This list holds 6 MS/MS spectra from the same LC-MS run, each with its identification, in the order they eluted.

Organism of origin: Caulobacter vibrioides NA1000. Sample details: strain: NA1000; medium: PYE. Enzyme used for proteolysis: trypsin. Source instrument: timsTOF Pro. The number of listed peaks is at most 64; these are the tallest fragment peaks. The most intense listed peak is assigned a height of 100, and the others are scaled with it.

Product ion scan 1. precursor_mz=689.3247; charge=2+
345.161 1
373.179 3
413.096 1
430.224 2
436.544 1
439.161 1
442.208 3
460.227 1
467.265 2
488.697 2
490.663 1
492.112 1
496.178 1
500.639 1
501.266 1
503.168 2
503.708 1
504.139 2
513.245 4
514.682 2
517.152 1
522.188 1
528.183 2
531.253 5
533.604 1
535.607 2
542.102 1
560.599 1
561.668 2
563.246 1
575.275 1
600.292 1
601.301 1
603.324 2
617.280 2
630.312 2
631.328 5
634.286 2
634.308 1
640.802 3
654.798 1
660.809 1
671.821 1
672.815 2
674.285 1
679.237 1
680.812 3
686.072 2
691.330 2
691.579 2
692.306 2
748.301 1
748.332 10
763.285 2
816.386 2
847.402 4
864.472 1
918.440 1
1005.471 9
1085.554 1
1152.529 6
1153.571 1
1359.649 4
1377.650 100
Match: PQFSAVGGGSNSNR
Confidence: almost certain
Chemical formula: C56H88N20O21
Precursor mass error: -6.1 ppm
Species: Caulobacter vibrioides
Interpreted peaks:
345.161 1 unassigned
373.179 3 unassigned
413.096 1 unassigned
430.224 2 unassigned
436.544 1 unassigned
439.161 1 unassigned
442.208 3 b4-H2O
460.227 1 b4
467.265 2 unassigned
488.697 2 unassigned
490.663 1 unassigned
492.112 1 unassigned
496.178 1 unassigned
500.639 1 unassigned
501.266 1 unassigned
503.168 2 unassigned
503.708 1 unassigned
504.139 2 unassigned
513.245 4 b5-H2O
514.682 2 unassigned
517.152 1 unassigned
522.188 1 unassigned
528.183 2 unassigned
531.253 5 b5
533.604 1 unassigned
535.607 2 unassigned
542.102 1 unassigned
560.599 1 unassigned
561.668 2 unassigned
563.246 1 unassigned
575.275 1 unassigned
600.292 1 unassigned
601.301 1 unassigned
603.324 2 unassigned
617.280 2 unassigned
630.312 2 unassigned
631.328 5 unassigned
634.286 2 y6
634.308 1 unassigned
640.802 3 y13++
654.798 1 unassigned
660.809 1 unassigned
671.821 1 unassigned
672.815 2 unassigned
674.285 1 y7-NH3
679.237 1 unassigned
680.812 3 precursor-NH3++
686.072 2 unassigned
691.330 2 unassigned
691.579 2 unassigned
692.306 2 unassigned
748.301 1 unassigned
748.332 10 y8
763.285 2 unassigned
816.386 2 unassigned
847.402 4 y9
864.472 1 unassigned
918.440 1 y10
1005.471 9 y11
1085.554 1 unassigned
1152.529 6 y12
1153.571 1 unassigned
1359.649 4 unassigned
1377.650 100 precursor

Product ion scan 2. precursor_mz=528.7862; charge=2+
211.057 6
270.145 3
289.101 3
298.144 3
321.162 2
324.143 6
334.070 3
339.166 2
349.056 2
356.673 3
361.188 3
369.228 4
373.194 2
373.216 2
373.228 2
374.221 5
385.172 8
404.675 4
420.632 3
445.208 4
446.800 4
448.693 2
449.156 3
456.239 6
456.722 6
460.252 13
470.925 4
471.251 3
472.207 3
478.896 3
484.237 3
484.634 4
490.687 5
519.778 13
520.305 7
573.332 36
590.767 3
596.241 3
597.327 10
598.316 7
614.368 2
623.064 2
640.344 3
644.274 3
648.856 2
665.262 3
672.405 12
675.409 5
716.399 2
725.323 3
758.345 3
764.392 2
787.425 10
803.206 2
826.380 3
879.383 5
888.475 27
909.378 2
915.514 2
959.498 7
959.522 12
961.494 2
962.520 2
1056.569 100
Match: PATDVISPTR
Confidence: almost certain
Chemical formula: C45H77N13O16
Precursor mass error: -3.1 ppm
Species: Caulobacter vibrioides
Interpreted peaks:
211.057 6 unassigned
270.145 3 b3
289.101 3 unassigned
298.144 3 unassigned
321.162 2 unassigned
324.143 6 unassigned
334.070 3 unassigned
339.166 2 unassigned
349.056 2 unassigned
356.673 3 unassigned
361.188 3 unassigned
369.228 4 unassigned
373.194 2 unassigned
373.216 2 y3
373.228 2 unassigned
374.221 5 unassigned
385.172 8 b4
404.675 4 unassigned
420.632 3 unassigned
445.208 4 unassigned
446.800 4 unassigned
448.693 2 unassigned
449.156 3 unassigned
456.239 6 unassigned
456.722 6 unassigned
460.252 13 y4
470.925 4 unassigned
471.251 3 y9-H2O++
472.207 3 unassigned
478.896 3 unassigned
484.237 3 b5
484.634 4 unassigned
490.687 5 unassigned
519.778 13 precursor-H2O++
520.305 7 unassigned
573.332 36 y5
590.767 3 unassigned
596.241 3 unassigned
597.327 10 b6
598.316 7 unassigned
614.368 2 unassigned
623.064 2 unassigned
640.344 3 unassigned
644.274 3 unassigned
648.856 2 unassigned
665.262 3 unassigned
672.405 12 y6
675.409 5 unassigned
716.399 2 unassigned
725.323 3 unassigned
758.345 3 unassigned
764.392 2 unassigned
787.425 10 y7
803.206 2 unassigned
826.380 3 unassigned
879.383 5 unassigned
888.475 27 y8
909.378 2 unassigned
915.514 2 unassigned
959.498 7 unassigned
959.522 12 y9
961.494 2 unassigned
962.520 2 unassigned
1056.569 100 precursor

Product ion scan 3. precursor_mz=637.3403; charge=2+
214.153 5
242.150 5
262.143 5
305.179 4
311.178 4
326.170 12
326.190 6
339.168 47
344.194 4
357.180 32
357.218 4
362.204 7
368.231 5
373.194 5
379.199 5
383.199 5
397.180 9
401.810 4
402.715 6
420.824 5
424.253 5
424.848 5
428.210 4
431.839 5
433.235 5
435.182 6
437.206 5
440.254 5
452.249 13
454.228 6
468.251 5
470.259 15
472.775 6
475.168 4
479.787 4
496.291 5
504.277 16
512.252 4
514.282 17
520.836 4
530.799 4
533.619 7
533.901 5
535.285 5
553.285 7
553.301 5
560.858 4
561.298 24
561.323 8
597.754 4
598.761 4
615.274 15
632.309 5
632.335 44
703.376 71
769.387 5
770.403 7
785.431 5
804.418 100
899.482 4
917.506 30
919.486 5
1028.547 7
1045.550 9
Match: EVQITAAGAAGSAK
Confidence: almost certain
Chemical formula: C53H92N16O20
Precursor mass error: -1.0 ppm
Species: Caulobacter vibrioides
Interpreted peaks:
214.153 5 int QI-CO
242.150 5 int QI
262.143 5 unassigned
305.179 4 y3
311.178 4 unassigned
326.170 12 unassigned
326.190 6 unassigned
339.168 47 b3-H2O
344.194 4 y4-H2O
357.180 32 b3
357.218 4 unassigned
362.204 7 y4
368.231 5 unassigned
373.194 5 unassigned
379.199 5 unassigned
383.199 5 unassigned
397.180 9 unassigned
401.810 4 unassigned
402.715 6 y10++
420.824 5 unassigned
424.253 5 unassigned
424.848 5 unassigned
428.210 4 unassigned
431.839 5 unassigned
433.235 5 y5
435.182 6 unassigned
437.206 5 unassigned
440.254 5 unassigned
452.249 13 b4-H2O
454.228 6 unassigned
468.251 5 unassigned
470.259 15 b4
472.775 6 unassigned
475.168 4 unassigned
479.787 4 unassigned
496.291 5 unassigned
504.277 16 y6
512.252 4 unassigned
514.282 17 y12-H2O++
520.836 4 unassigned
530.799 4 unassigned
533.619 7 unassigned
533.901 5 unassigned
535.285 5 unassigned
553.285 7 unassigned
553.301 5 b5-H2O
560.858 4 unassigned
561.298 24 y7
561.323 8 unassigned
597.754 4 unassigned
598.761 4 unassigned
615.274 15 unassigned
632.309 5 unassigned
632.335 44 y8
703.376 71 y9
769.387 5 unassigned
770.403 7 b8
785.431 5 unassigned
804.418 100 y10
899.482 4 y11-H2O
917.506 30 y11
919.486 5 unassigned
1028.547 7 y12-NH3
1045.550 9 y12

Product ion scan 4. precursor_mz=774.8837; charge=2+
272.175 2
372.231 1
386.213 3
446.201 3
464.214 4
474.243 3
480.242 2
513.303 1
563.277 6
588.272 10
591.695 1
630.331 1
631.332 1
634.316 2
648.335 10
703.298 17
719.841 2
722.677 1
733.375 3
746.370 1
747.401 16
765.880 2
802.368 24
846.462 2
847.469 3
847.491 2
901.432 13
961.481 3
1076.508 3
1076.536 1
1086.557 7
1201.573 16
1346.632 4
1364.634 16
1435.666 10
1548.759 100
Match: LAYDK[+57.0215]VVDDSNPR
Confidence: highly likely
Chemical formula: C66H105N19O24
Precursor mass error: -3.3 ppm
Species: Caulobacter vibrioides
Interpreted peaks:
272.175 2 y2
372.231 1 unassigned
386.213 3 y3
446.201 3 unassigned
464.214 4 int YDK[+57.0215]
474.243 3 unassigned
480.242 2 unassigned
513.303 1 unassigned
563.277 6 int YDK[+57.0215]V
588.272 10 y5
591.695 1 unassigned
630.331 1 b5-H2O
631.332 1 unassigned
634.316 2 unassigned
648.335 10 b5
703.298 17 y6
719.841 2 unassigned
722.677 1 unassigned
733.375 3 unassigned
746.370 1 unassigned
747.401 16 b6
765.880 2 precursor-H2O++
802.368 24 y7
846.462 2 b7
847.469 3 b7 isotope
847.491 2 unassigned
901.432 13 y8
961.481 3 b8
1076.508 3 unassigned
1076.536 1 b9
1086.557 7 y9
1201.573 16 y10
1346.632 4 y11-H2O
1364.634 16 y11
1435.666 10 y12
1548.759 100 precursor

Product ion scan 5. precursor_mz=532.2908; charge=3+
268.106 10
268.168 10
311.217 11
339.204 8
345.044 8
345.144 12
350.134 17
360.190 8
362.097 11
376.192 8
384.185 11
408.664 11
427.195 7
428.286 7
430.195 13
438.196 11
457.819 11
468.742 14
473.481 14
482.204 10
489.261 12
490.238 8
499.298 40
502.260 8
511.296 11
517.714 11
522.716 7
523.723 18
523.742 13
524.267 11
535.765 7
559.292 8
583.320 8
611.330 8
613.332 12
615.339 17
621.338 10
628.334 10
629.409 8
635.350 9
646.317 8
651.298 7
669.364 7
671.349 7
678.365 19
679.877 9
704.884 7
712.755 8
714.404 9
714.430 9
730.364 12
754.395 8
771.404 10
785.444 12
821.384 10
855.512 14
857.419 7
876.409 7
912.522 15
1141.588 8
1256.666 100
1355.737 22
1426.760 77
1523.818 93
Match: APAVATGDGVKEPLNR
Confidence: almost certain
Chemical formula: C68H115N21O23
Precursor mass error: +1.9 ppm
Species: Caulobacter vibrioides
Interpreted peaks:
268.106 10 unassigned
268.168 10 unassigned
311.217 11 unassigned
339.204 8 b4
345.044 8 unassigned
345.144 12 unassigned
350.134 17 unassigned
360.190 8 unassigned
362.097 11 unassigned
376.192 8 unassigned
384.185 11 unassigned
408.664 11 unassigned
427.195 7 unassigned
428.286 7 unassigned
430.195 13 unassigned
438.196 11 unassigned
457.819 11 unassigned
468.742 14 unassigned
473.481 14 unassigned
482.204 10 unassigned
489.261 12 unassigned
490.238 8 unassigned
499.298 40 y4
502.260 8 unassigned
511.296 11 b6
517.714 11 unassigned
522.716 7 unassigned
523.723 18 unassigned
523.742 13 unassigned
524.267 11 unassigned
535.765 7 unassigned
559.292 8 unassigned
583.320 8 unassigned
611.330 8 unassigned
613.332 12 unassigned
615.339 17 unassigned
621.338 10 unassigned
628.334 10 y5
629.409 8 unassigned
635.350 9 unassigned
646.317 8 unassigned
651.298 7 unassigned
669.364 7 y13-H2O++
671.349 7 unassigned
678.365 19 y13++
679.877 9 unassigned
704.884 7 y14-H2O++
712.755 8 unassigned
714.404 9 unassigned
714.430 9 unassigned
730.364 12 unassigned
754.395 8 unassigned
771.404 10 unassigned
785.444 12 unassigned
821.384 10 unassigned
855.512 14 y7
857.419 7 unassigned
876.409 7 unassigned
912.522 15 y8
1141.588 8 unassigned
1256.666 100 y12
1355.737 22 y13
1426.760 77 y14
1523.818 93 y15

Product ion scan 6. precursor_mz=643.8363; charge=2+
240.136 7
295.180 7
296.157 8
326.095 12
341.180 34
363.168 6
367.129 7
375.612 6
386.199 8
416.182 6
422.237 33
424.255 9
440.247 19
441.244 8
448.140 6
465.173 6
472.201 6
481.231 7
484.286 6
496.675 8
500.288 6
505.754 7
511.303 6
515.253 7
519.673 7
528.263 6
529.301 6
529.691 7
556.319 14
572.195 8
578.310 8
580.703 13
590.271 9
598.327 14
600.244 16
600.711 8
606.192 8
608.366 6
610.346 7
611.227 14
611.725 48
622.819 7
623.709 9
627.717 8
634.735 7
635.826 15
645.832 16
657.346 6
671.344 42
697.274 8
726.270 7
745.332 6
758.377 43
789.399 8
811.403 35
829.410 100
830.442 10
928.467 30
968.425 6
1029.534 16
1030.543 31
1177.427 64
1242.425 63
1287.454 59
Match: GTVTVASN[+0.9840]GPLNR
Confidence: almost certain
Chemical formula: C53H91N17O20
Precursor mass error: -3.6 ppm
Species: Caulobacter vibrioides
Interpreted peaks:
240.136 7 b3-H2O
295.180 7 unassigned
296.157 8 unassigned
326.095 12 unassigned
341.180 34 b4-H2O
363.168 6 unassigned
367.129 7 unassigned
375.612 6 unassigned
386.199 8 unassigned
416.182 6 unassigned
422.237 33 unassigned
424.255 9 unassigned
440.247 19 b5-H2O
441.244 8 unassigned
448.140 6 unassigned
465.173 6 unassigned
472.201 6 unassigned
481.231 7 unassigned
484.286 6 unassigned
496.675 8 unassigned
500.288 6 unassigned
505.754 7 unassigned
511.303 6 unassigned
515.253 7 unassigned
519.673 7 unassigned
528.263 6 unassigned
529.301 6 b6
529.691 7 unassigned
556.319 14 y5
572.195 8 unassigned
578.310 8 unassigned
580.703 13 unassigned
590.271 9 unassigned
598.327 14 b7-H2O
600.244 16 unassigned
600.711 8 unassigned
606.192 8 unassigned
608.366 6 unassigned
610.346 7 unassigned
611.227 14 unassigned
611.725 48 unassigned
622.819 7 unassigned
623.709 9 unassigned
627.717 8 unassigned
634.735 7 unassigned
635.826 15 unassigned
645.832 16 unassigned
657.346 6 unassigned
671.344 42 y6
697.274 8 unassigned
726.270 7 unassigned
745.332 6 unassigned
758.377 43 y7
789.399 8 unassigned
811.403 35 y8-H2O
829.410 100 y8
830.442 10 unassigned
928.467 30 y9
968.425 6 unassigned
1029.534 16 y10
1030.543 31 unassigned
1177.427 64 unassigned
1242.425 63 unassigned
1287.454 59 unassigned